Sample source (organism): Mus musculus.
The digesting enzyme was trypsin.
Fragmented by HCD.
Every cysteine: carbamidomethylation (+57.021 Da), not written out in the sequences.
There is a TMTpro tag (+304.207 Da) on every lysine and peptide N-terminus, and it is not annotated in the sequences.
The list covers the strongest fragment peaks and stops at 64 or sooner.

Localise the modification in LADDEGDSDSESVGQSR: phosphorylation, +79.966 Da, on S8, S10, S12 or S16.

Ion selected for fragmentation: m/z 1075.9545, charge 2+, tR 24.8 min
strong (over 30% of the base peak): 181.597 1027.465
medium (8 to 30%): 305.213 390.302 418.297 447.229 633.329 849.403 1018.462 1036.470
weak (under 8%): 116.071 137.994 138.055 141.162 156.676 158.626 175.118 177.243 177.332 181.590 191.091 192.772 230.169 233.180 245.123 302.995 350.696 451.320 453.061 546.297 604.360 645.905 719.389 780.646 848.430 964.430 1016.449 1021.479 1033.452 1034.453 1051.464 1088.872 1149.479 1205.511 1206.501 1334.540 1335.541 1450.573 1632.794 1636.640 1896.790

The site of modification is S8; the peptide is LADDEGDS[Phospho]DSESVGQSR. Ion evidence (y8 at 849.403 and y9 at 964.430) fits S8, not S10. Agreement with y6 at 633.329, y8 at 849.403 and y9 at 964.430 is found for S8 but not for S12. Modification at S8 explains y4 at 447.229, y6 at 633.329 and y8 at 849.403; modification at S16 does not.

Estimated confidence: confident, 99%
Annotated peaks: y1 at 175.12 | y4 at 447.23 | y5 at 546.30 | y6 at 633.33 | y8 at 849.40 | y9 at 964.43 | b1 at 418.30 | b3 at 604.36 | b4 at 719.39 | b5 at 848.43 | y2-NH3 at 245.12 | y10-H3PO4 at 1033.45 | y13-H3PO4 at 1334.54 | a1 at 390.30 | cleaved tag at 305.21 | y10-H3PO4 M+1 at 1034.45 | y13-H3PO4 M+1 at 1335.54